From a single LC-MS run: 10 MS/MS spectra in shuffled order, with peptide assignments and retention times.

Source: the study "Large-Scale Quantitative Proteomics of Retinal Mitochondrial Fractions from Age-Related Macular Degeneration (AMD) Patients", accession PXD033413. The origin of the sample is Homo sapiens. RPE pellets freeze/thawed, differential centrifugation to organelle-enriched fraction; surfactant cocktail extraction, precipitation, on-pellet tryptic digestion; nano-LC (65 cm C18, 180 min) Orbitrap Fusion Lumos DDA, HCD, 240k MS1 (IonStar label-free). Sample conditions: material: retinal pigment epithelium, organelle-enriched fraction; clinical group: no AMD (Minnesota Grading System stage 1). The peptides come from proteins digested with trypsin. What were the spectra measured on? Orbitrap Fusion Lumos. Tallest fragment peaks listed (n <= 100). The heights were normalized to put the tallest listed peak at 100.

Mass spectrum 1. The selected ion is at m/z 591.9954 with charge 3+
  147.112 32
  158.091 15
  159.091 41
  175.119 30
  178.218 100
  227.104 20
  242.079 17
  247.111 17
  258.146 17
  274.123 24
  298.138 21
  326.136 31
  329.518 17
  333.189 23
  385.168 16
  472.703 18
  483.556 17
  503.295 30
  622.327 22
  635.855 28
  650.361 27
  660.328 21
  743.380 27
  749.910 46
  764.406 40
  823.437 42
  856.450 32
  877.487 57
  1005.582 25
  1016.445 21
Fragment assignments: y1 +R (175.119); y3 +AS (333.189); y5 +AV (503.295); y6 +F (650.361); y7 +N (764.406); y8 +L (877.487); y9 +K (1005.582); y12++ +AGH (635.855); y14++ +LD (749.910); y15++ +F (823.437); y1-NH3 (158.091); int. VAS (258.146)
Possible peptides:
1. KFLDAGHKLNFAVASR: 0.99
Elution time: 47.7 minutes

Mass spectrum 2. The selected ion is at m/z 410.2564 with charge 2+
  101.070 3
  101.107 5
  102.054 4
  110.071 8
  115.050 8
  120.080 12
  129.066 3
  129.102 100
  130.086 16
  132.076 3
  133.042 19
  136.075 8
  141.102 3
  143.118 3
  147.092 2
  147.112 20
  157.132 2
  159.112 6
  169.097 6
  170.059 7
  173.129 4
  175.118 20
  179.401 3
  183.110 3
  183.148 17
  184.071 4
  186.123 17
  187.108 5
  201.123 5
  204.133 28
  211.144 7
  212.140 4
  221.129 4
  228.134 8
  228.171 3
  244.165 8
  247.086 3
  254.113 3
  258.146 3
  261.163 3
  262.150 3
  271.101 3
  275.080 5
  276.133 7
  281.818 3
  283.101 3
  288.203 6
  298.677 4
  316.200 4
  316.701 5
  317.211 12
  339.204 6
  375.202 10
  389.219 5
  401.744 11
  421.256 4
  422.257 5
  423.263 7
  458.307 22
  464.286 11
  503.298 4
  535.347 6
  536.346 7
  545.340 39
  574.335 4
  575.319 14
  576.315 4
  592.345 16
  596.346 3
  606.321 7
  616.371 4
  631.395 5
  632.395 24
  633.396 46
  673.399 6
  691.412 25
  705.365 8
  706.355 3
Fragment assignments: y1 +K (147.112); y2 +G (204.133); y4 +FL (464.286); y5 +Q (592.345); y6 +V (691.412); b2 +KV (228.171); b4 +QF (503.298); b6 +LG (673.399); y1-H2O (129.102); y1-NH3 (130.086); y2-H2O (186.123); y2-NH3 (187.108); y5-NH3 (575.319); b2-NH3 (211.144); b3-NH3 (339.204); a1 (101.107); precursor-NH3++ (401.744); int. VQF (375.202); int. QFL (389.219); Q immonium (101.070); F immonium (120.080)
Possible peptides:
1. KVQFLGK: 0.99
Elution time: 28.4 minutes

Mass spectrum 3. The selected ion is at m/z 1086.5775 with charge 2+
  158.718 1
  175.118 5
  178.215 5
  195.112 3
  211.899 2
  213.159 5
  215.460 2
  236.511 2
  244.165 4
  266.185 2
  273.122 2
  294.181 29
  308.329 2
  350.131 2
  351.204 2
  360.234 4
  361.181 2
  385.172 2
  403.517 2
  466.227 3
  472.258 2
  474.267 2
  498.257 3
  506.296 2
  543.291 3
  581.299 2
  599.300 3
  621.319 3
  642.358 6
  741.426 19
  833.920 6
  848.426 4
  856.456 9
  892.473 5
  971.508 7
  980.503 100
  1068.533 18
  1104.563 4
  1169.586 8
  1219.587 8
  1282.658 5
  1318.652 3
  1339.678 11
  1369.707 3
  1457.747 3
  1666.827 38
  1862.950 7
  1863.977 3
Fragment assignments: y1 +R (175.118); y3 +AD (361.181); y4 +L (474.267); y6 +PA (642.358); y7 +V (741.426); y8 +D (856.456); y10 +PD (1068.533); y11 +T (1169.586); y12 +L (1282.658); y13 +G (1339.678); y16 +PTE (1666.827); y16++ (833.920); y18 +PV (1862.950); y19++ +P (980.503); b2 +VL (213.159); y2-NH3 (273.122); y19-H2O++ (971.508); int. PP (195.112); int. PPV (294.181); int. PTEG (385.172); int. PTEGL (498.257); int. PTEGLT (599.300)
Possible peptides:
1. VLPPVPTEGLTPDDVPALADR: 0.99
Elution time: 119.5 minutes

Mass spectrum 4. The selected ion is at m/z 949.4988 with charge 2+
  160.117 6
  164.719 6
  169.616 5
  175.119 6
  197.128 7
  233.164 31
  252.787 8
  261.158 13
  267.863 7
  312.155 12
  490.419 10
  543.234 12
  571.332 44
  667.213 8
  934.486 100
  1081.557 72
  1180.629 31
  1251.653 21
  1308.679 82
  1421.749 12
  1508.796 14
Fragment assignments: y1 +R (175.119); y4 +PWL (571.332); y7 +PHE (934.486); y8 +F (1081.557); y9 +V (1180.629); y10 +A (1251.653); y11 +G (1308.679); y12 +L (1421.749); y13 +S (1508.796); b2 +FL (261.158); a2 (233.164)
Possible peptides:
1. FLESLGAVFPHEPWLR: 0.99
Elution time: 134.7 minutes

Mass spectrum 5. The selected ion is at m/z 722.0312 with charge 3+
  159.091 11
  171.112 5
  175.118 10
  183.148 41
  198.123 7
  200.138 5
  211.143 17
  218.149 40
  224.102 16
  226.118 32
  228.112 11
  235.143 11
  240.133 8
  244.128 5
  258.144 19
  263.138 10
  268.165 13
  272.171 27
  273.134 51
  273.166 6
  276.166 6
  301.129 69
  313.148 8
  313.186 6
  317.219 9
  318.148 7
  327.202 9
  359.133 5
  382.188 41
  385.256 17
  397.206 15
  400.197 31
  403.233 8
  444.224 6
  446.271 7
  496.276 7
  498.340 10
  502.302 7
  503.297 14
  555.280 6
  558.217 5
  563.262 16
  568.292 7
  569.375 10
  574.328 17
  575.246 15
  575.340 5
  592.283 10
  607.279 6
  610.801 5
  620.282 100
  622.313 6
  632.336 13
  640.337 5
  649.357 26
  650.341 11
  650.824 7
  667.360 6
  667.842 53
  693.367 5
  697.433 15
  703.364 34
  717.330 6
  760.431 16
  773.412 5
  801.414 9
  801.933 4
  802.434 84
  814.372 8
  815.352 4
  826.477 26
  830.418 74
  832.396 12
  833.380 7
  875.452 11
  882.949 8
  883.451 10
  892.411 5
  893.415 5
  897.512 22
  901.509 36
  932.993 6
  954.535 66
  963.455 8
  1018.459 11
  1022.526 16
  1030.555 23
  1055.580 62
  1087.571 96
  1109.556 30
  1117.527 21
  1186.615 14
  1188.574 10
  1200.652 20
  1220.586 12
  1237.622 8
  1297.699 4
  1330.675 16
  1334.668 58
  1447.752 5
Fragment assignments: y2 +AK (218.149); y3 +V (317.219); y4 +W (503.297); y5 +E (632.336); y6 +K (760.431); y7 +D (875.452); y8 +F (1022.526); y9 +S (1109.556); y9++ (555.280); y10 +Q (1237.622); y11 +P (1334.668); y11++ (667.842); y12 +L (1447.752); y14++ +GP (801.414); y15++ +Y (882.949); b2 +HY (301.129); b3 +V (400.197); b4 +Y (563.262); b5 +G (620.282); b6 +P (717.330); b7 +L (830.418); y2-H2O (200.138); y10-NH3 (1220.586); y10-NH3++ (610.801); b3-H2O (382.188); a2 (273.134); a5 (592.283); int. GPL (268.165); int. PQS (313.148); int. KEW (444.224); int. PQSFD (575.246); W immonium (159.091); y15++ 13C (883.451)
Possible peptides:
1. HYVYGPLPQSFDKEWVAK: 0.99
Probable co-eluting peptide: IGSMTGAEQALLPR/2 at m/z 722.38, with b2 (171.112); y1 (175.118); b3 (258.144); y2 (272.171); y3 (385.256); y4 (498.340); y5 (569.375); y6 (697.433); y7 (826.477); y8 (897.512); y9 (954.535); y10 (1055.580); y11 (1186.615); y13 (1330.675)
Elution time: 74.9 minutes

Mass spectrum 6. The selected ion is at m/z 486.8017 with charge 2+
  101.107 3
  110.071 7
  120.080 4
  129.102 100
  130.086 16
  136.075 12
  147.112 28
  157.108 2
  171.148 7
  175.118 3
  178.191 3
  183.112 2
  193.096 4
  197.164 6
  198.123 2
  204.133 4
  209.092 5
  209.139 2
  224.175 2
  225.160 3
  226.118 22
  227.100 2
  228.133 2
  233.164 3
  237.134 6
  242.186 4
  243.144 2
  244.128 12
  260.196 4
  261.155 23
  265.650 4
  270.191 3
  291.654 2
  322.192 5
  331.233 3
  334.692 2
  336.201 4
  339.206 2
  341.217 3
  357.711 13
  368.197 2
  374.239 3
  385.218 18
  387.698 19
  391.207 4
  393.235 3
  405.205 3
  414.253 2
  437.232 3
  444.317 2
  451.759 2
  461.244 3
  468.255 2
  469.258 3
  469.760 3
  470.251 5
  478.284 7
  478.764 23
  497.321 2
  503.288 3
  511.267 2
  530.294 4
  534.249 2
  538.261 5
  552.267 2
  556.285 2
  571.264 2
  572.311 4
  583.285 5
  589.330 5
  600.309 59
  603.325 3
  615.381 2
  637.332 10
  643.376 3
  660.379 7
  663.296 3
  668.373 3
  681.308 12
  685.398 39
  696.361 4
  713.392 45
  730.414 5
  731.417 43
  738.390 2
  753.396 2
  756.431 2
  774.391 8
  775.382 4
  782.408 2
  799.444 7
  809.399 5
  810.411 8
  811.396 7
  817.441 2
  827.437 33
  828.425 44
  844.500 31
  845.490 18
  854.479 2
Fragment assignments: y1 +K (147.112); y3 +PP (341.217); y4 +R (497.321); y5 +Y (660.379); y6 +A (731.417); y7 +L (844.500); b2 +KL (242.186); y1-H2O (129.102); y1-NH3 (130.086); b2-H2O (224.175); b2-NH3 (225.160); a1 (101.107); precursor-NH3++ (478.284); Y immonium (136.075)
Possible peptides:
1. KLAYRPPK: 0.99
Elution time: 23.1 minutes

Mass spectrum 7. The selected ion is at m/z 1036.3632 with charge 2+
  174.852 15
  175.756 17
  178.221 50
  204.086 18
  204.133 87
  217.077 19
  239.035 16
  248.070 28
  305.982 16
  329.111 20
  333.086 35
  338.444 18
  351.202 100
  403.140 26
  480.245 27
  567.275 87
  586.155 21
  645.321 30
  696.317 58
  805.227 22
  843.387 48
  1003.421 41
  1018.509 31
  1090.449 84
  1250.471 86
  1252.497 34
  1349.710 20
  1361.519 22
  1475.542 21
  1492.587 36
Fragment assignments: y2 +GK (204.133); y3 +F (351.202); y4 +E (480.245); y5 +S (567.275); y6 +E (696.317); y7 +F (843.387); y8 +C(cam) (1003.421); y9 +S (1090.449); y10 +C(cam) (1250.471); y12 +NQ (1492.587); b3 +GDC(cam) (333.086); y11-NH3 (1361.519); y12-NH3 (1475.542); b7-NH3 (805.227); int. C(cam)S (248.070); int. C(cam)NQ (403.140)
Possible peptides:
1. GDC(cam)SC(cam)NQC(cam)SC(cam)FESEFGK: 0.99
Elution time: 48.4 minutes

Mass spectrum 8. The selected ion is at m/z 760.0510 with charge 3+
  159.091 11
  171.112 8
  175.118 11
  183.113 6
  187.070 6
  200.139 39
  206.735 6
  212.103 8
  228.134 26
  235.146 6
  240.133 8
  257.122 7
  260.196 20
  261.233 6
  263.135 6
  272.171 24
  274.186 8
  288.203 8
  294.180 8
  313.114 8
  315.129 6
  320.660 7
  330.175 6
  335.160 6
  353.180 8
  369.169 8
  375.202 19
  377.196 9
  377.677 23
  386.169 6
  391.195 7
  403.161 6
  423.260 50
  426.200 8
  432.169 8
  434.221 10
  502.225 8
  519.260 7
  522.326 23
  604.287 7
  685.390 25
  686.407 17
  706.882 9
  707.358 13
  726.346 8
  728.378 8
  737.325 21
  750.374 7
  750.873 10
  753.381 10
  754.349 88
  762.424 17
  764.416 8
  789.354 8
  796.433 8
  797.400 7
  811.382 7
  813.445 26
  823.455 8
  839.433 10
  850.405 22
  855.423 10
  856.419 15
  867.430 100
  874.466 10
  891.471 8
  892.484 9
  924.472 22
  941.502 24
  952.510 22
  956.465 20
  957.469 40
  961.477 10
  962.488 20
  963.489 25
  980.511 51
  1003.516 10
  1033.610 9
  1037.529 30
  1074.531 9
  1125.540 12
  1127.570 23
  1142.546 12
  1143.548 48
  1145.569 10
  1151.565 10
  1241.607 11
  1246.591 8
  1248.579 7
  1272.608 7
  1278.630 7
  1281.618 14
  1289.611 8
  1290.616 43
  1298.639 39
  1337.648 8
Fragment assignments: y2 +LK (260.196); y3 +Y (423.260); y4 +V (522.326); y5 +Y (685.390); y6 +Q (813.445); y7 +Q (941.502); y9 +GE (1127.570); y10 +N (1241.607); y11 +G (1298.639); b2 +NP (212.103); b6 (754.349); b6++ (377.677); b7 +I (867.430); b7++ (434.221); b8 +I (980.511); b9 +G (1037.529); b10 +N (1151.565); b12 +GE (1337.648); y6-NH3 (796.433); y7-NH3 (924.472); y11-NH3 (1281.618); y16-NH3++ (961.477); b6-NH3 (737.325); b6-NH3++ (369.169); b7-NH3 (850.405); b8-H2O (962.488); b8-NH3 (963.489); a7 (839.433); int. IG (171.112); int. GE (187.070); int. QQ (257.122); int. GEQ (315.129); int. EQQ (386.169); int. QYV (391.195); int. YVY (426.200)
Possible peptides:
1. NPQREEIIGNGEQQYVYLK: 0.99
Probable co-eluting peptide: NLFWTSYDTNKK/2 at m/z 758.87, with b2 (228.134); b3 (375.202); y7 (855.423); y8 (956.465); y9 (1142.546); y10 (1289.611)
Elution time: 60.4 minutes

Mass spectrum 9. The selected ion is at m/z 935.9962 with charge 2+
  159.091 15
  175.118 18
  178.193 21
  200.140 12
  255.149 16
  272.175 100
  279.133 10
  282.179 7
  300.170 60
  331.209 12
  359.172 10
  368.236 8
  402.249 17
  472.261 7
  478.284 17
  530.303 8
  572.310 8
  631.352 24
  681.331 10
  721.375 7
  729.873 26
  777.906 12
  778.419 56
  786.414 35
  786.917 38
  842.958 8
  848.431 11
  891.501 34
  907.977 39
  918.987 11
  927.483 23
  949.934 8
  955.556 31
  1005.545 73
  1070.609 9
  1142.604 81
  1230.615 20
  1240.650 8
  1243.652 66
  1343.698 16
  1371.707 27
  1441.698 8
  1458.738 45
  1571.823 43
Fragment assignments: y1 +R (175.118); y3 +GV (331.209); y4 +A (402.249); y5 +Q (530.303); y6 +T (631.352); y7 +F (778.419); y8 +I (891.501); y9 +N (1005.545); y10 +H (1142.604); y11 +T (1243.652); y12 +Q (1371.707); y13 +S (1458.738); y13++ (729.873); y14 +L (1571.823); y14++ (786.414); y15++ +I (842.958); b2 +WI (300.170); b10 (1240.650); y14-NH3++ (777.906); b7-H2O (848.431); a2 (272.175); precursor-NH3++ (927.483); W immonium (159.091); y14++ 13C (786.917)
Possible peptides:
1. WILSQTHNIFTQAGVR: 0.99
Elution time: 90.5 minutes

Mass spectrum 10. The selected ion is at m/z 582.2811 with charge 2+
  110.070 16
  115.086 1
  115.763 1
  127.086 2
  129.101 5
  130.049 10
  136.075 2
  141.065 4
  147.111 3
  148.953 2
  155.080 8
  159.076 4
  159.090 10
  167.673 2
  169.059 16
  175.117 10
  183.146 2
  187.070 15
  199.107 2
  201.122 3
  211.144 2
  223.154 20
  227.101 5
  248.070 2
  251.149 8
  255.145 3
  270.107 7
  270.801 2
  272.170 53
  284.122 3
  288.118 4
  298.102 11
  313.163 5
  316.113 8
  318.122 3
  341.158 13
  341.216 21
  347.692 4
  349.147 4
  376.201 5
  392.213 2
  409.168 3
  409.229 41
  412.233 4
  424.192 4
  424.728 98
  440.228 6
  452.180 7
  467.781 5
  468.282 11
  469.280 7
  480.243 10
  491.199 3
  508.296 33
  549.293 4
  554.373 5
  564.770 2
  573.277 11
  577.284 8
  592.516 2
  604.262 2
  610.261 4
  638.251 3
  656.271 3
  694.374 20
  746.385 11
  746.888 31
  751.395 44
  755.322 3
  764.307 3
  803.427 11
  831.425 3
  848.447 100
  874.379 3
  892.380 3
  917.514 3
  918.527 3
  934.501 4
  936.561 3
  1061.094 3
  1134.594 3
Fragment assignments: y1 +R (175.117); y2 +P (272.170); y3 +H (409.229); y4 +V (508.296); y5 +W (694.374); y5++ (347.692); y6 +G (751.395); y6++ (376.201); y7 +P (848.447); y7++ (424.728); b2 +EG (187.070); b3 +E (316.113); y2-NH3 (255.145); y7-NH3 (831.425); y8-H2O++ (480.243); b2-H2O (169.059); b3-H2O (298.102); b6-H2O (638.251); b8-H2O (874.379); a2 (159.076); a3 (288.118); precursor-H2O++ (573.277); int. PG-CO (127.086); int. PG (155.080); int. EP-CO (199.107); int. EP (227.101); int. GEP (284.122); int. PGW (341.158); int. PGWV (440.228); int. PGWVH (577.284); H immonium (110.070); W immonium (159.090)
Possible peptides:
1. EGEPGWVHPR: 0.99
Elution time: 28.9 minutes